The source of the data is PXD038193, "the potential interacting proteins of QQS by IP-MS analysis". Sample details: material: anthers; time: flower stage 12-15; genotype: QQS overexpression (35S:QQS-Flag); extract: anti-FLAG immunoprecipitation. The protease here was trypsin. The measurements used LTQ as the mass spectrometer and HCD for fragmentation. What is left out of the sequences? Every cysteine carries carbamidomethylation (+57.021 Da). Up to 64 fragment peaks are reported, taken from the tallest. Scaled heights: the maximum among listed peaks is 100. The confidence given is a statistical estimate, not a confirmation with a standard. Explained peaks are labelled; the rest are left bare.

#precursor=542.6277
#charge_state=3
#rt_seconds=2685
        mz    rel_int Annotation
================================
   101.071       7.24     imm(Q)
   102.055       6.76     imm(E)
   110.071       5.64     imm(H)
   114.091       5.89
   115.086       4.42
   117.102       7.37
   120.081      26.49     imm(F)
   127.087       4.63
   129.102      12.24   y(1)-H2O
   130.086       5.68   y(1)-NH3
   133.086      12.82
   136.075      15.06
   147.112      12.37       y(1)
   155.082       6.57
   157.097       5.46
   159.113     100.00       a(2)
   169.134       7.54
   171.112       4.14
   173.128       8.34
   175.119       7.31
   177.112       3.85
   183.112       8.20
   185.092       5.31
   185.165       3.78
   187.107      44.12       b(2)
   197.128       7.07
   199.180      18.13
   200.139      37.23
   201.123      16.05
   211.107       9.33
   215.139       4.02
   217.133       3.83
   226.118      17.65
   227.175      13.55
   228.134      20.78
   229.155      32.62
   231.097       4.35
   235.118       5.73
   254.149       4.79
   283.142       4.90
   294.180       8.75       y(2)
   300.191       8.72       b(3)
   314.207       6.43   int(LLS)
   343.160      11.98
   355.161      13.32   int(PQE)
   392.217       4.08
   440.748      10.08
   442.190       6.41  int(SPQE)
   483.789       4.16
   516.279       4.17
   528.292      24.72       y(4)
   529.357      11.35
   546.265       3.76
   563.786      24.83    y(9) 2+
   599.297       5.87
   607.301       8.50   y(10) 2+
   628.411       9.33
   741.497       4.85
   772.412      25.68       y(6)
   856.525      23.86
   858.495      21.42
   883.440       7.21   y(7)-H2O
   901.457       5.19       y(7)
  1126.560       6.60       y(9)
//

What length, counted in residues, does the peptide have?
Number of residues: 14.

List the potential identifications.
SVLLSPQEPFPHFK
Assignment confidence: firm

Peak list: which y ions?
y1, y2, y4, y6, y7, y9 and y10.

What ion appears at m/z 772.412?
m/z 772.412 = y(6); the last 6 residues (PFPHFK), charge 1+.

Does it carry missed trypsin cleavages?
No.

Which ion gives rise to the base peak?
The ion observed at m/z 159.113 is a(2). It represents the first 2 residues (SV), charge 1+, minus CO.